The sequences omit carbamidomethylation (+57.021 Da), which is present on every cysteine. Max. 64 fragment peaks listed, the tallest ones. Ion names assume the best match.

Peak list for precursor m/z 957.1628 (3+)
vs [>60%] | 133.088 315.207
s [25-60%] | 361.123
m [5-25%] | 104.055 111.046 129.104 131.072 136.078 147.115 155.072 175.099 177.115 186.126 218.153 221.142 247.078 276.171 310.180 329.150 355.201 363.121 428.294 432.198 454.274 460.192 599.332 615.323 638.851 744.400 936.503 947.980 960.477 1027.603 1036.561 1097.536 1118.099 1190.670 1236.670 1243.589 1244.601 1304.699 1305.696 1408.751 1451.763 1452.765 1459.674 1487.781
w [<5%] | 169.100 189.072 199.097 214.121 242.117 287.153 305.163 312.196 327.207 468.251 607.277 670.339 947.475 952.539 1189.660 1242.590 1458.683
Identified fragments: 104.055 is imm(M) | 136.078 is imm(Y) | 189.072 is b2 | 599.332 is y5 | 638.851 is y12++ | 744.400 is y14++ | 936.503 is y18++ | 1036.561 is y20++ | 1118.099 is y21++ | 1487.781 is y14
Possible peptides:
- GMEFGLYSIGDLVPNPHTGTAIPAQQR [strong]
Mods: none | Formula: C127H197N35O39S | Calculated monoisotopic mass: 2868.4229 Da | Mass error: +15.2 ppm | Explained intensity: 12% | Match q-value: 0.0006 | Order not fixed by the main ion series: G1-M2, E3-L6, S8-I9, G10-V13, P14-N15, P16-I22, P23-R27
Likely interfering peptide: MDNVFDYEDIQLIPAK/2 at m/z 955.98, with 147.115 is y1 | 218.153 is y2 | 247.078 is b2 | 315.207 is y3 | 361.123 is b3 | 428.294 is y4 | 460.192 is b4 | 1189.660 is y10 | 1304.699 is y11 | 1451.763 is y12

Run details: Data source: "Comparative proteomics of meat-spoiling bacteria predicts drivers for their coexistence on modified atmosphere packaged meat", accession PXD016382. Sample details: material: bacterial cells; medium: meat simulation medium; time: exponential growth phase. Digestion protease: trypsin. Instrument: Q Exactive HF-X, HCD.